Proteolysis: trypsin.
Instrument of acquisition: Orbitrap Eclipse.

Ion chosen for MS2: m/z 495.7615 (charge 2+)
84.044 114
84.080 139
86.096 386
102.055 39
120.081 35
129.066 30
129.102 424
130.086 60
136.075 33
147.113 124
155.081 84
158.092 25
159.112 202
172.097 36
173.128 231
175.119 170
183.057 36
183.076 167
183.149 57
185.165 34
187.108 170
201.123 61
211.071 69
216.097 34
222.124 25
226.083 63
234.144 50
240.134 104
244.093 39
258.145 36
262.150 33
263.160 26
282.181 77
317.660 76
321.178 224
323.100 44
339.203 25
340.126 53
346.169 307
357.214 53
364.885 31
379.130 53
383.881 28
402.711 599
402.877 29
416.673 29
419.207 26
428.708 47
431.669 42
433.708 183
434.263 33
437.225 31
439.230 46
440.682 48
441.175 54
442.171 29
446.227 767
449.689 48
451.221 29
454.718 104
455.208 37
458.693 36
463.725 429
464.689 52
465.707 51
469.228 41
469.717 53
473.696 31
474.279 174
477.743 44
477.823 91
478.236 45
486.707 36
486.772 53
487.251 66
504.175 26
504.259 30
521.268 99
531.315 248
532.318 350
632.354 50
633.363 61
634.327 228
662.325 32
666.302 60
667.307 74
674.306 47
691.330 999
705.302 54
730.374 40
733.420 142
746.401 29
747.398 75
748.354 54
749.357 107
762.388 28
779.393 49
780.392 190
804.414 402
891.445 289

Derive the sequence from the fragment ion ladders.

Precursor at m/z 495.7615 and 2+, hence neutral mass 989.508 Da.

Start at 19.018 (water plus a proton) and follow the y series from the C-terminus:
y1 175.119: +156.101 = R
y ion 474.279: +299.160 = a gap that fits L/I + W (order open)
y ion 691.330: +217.051 = a gap that fits C(+57.02) + G (order open)
y ion 804.414: +113.084 = L/I
y ion 891.445: +87.031 = S
Last y -> MH+ (whole peptide): 99.07 = V

The b ladder begins at 1.007 (a proton) and is read from the N-terminus:
b2 187.108: +186.101 = a gap that fits S + V (order open)
b4 357.214: +170.106 = a gap that fits A + V, or G + L/I (order open)

The complement of y 691.330 lies 57.02 from b 357.214: G
The complement of y 474.279 lies 160.03 from b 357.214: C(+57.02)

Result: VSLGC(+57.02){299.160}R, incomplete where a mass is shown. Any L could be I.

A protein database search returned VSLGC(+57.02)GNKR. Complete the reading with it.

- GNK: calculated 299.159, observed 299.160
Whole peptide: calculated 989.508 Da, measured 989.508.

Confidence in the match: 99%
Assigned peaks:
- immonium K-NH3, 84.08
- immonium L/I, 86.10
- y1-NH3+, 158.09
- a2+, 159.11
- SL-CO internal, 173.13
- y1+, 175.12
- b2+, 187.11
- SL internal, 201.12
- SLG-H2O internal, 240.13
- SLG internal, 258.15
- b3-H2O+, 282.18
- y5++, 317.66
- b4-H2O+, 339.20
- y6++, 346.17
- b4+, 357.21
- y7++, 402.71
- y8-H2O++, 437.23
- y8++, 446.23
- y4+, 474.28
- p-NH3++, 487.25
- y6-NH3+, 674.31
- y6+, 691.33
- y7+, 804.41
- y8+, 891.45
Likely interfering peptide: ENNTPISSK (2+, m/z 495.25): y1+ 147.11, y2+ 234.14, b2+ 244.09, y3+ 321.18, y4+ 434.26, y5+ 531.32, y7+ 746.40